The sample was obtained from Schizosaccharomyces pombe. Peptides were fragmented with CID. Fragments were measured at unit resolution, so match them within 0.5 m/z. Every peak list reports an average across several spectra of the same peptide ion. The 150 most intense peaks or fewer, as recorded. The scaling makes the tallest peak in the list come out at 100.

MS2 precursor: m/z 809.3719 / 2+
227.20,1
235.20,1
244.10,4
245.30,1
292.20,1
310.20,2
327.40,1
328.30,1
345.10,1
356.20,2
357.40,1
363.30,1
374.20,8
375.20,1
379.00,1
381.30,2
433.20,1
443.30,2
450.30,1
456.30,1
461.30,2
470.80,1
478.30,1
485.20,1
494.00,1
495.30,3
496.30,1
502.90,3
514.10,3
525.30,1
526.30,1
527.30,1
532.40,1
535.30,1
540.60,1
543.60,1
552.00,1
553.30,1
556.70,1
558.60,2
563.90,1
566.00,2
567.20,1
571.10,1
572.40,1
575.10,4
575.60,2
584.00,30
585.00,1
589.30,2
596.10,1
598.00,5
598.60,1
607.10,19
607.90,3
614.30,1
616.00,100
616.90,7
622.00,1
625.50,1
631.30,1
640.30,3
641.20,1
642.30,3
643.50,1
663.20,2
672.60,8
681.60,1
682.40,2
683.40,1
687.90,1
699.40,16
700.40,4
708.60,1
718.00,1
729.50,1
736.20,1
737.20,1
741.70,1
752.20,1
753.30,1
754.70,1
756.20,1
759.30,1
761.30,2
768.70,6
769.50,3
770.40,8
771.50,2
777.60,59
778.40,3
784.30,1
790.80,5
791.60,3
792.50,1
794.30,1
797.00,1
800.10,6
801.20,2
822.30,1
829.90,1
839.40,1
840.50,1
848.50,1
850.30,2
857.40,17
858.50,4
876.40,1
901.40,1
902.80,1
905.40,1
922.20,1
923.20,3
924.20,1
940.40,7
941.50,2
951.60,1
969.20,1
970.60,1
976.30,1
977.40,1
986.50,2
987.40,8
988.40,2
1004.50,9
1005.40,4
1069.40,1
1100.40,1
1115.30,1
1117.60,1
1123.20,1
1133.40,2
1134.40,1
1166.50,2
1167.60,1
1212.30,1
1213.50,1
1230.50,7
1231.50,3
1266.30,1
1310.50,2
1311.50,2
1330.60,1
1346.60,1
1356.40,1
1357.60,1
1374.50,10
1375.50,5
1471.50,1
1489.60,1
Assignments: 244.10: y2, 495.30: y4, 642.30: y5, 699.40: y6, 770.40: y7, 857.40: y8, 1004.50: y9, 502.90: y9^2, 1133.40: y10, 1230.50: y11, 616.00: y11^2, 672.60: y12^2, 1374.50: b12, 987.40: y9-17, 496.30: y4 13C, 700.40: y6 13C, 771.50: y7 13C, 858.50: y8 13C, 988.40: y9-17 13C, 1005.40: y9 13C, 1134.40: y10 13C, 1231.50: y11 13C, 1375.50: b12 13C
Proposed peptides: {"Q(pyro)YLPEM(ox)SAGFNHPK": "firm"}
Species: Schizosaccharomyces pombe; Order not fixed by the main ion series: Q1-Y2, N11-H12, P13-K14